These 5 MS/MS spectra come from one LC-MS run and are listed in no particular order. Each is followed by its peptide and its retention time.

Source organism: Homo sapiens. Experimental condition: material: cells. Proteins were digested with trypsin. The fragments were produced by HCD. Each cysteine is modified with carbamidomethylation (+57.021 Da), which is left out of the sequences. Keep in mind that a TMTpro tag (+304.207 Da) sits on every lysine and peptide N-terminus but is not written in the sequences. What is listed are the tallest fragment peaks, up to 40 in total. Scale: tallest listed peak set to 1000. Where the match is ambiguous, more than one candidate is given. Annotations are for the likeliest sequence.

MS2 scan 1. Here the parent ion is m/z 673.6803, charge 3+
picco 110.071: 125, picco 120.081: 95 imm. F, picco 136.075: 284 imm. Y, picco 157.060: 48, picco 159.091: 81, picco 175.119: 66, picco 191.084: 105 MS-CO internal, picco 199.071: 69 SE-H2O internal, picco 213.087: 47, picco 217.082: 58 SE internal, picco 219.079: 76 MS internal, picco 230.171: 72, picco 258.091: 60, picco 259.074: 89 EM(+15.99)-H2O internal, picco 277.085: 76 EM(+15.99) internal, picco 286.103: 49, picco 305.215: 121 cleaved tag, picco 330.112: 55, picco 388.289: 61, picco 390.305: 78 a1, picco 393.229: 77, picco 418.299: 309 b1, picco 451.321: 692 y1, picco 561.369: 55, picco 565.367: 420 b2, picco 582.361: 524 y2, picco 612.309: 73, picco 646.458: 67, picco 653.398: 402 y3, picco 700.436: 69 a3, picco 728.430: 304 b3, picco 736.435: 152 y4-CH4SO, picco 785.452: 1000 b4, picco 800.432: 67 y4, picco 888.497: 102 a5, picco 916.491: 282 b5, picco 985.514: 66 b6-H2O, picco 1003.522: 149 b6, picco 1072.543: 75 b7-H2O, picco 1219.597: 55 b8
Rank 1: LFYGMSSEM(+15.99)AMK
Confidence: confident, 99%
Retention time: 68.0 min

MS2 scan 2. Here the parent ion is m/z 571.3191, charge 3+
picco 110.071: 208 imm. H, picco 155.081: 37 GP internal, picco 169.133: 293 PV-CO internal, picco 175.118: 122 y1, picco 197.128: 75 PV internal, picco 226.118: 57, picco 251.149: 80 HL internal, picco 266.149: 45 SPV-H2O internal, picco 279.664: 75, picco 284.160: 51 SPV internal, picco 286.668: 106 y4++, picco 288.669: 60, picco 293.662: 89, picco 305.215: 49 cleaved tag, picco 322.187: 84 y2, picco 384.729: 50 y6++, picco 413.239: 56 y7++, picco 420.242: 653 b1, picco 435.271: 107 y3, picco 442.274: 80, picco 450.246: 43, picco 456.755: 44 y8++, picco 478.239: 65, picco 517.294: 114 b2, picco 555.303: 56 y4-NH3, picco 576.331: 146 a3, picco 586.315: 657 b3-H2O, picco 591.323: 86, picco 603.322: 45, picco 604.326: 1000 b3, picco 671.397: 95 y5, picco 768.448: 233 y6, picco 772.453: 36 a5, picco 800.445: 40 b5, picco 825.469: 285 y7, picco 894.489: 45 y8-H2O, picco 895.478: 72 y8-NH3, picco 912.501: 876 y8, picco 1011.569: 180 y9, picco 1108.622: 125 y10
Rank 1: DPSPVSGPVHLFR
Confidence: confident, 99%
Retention time: 49.9 min

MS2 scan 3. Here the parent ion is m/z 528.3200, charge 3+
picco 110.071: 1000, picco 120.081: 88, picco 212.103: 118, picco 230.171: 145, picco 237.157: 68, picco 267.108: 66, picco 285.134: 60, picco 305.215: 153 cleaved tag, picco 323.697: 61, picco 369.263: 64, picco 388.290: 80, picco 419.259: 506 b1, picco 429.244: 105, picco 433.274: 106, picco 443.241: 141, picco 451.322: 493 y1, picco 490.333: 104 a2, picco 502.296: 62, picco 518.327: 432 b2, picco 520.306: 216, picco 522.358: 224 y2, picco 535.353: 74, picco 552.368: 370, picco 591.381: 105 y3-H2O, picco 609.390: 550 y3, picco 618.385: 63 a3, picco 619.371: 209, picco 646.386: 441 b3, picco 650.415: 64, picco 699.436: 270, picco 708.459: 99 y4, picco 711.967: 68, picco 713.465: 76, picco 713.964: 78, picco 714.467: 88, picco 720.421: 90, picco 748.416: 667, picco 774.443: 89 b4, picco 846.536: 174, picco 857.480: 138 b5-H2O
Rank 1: NVQQTVSAK
Confidence: confident, 99%
Retention time: 23.5 min

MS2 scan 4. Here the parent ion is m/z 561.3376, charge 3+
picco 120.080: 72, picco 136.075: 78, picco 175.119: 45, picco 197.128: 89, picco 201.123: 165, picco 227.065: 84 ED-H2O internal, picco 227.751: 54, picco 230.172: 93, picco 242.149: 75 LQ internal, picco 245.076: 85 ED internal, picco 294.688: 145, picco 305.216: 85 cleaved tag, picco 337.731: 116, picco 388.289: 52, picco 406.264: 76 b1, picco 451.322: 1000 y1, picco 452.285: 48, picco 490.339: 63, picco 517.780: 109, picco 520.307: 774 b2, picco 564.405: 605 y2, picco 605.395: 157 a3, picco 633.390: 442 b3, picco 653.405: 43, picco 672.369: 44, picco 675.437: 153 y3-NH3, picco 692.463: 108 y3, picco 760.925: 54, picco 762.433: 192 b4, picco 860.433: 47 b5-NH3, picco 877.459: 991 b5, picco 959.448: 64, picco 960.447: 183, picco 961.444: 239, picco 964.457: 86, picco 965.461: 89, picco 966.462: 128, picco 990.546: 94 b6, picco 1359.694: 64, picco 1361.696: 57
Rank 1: TNIEDLQIK
Confidence: confident, 99%
Retention time: 55.6 min

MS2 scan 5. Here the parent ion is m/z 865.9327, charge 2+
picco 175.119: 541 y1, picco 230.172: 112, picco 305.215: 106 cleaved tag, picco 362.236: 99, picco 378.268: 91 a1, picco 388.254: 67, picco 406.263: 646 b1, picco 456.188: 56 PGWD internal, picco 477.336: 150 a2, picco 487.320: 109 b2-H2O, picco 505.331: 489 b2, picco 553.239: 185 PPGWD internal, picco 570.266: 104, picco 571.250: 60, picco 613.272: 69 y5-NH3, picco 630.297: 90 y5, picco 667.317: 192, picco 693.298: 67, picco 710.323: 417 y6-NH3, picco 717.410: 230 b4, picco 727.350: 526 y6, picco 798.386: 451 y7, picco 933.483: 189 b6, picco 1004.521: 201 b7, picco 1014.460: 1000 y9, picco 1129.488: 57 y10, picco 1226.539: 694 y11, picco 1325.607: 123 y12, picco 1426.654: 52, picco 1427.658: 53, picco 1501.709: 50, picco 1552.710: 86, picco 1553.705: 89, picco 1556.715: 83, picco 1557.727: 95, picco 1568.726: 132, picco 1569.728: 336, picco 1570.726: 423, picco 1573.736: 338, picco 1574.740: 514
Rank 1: TVPDSEAPPGWDR
Confidence: confident, 99%
Retention time: 35.8 min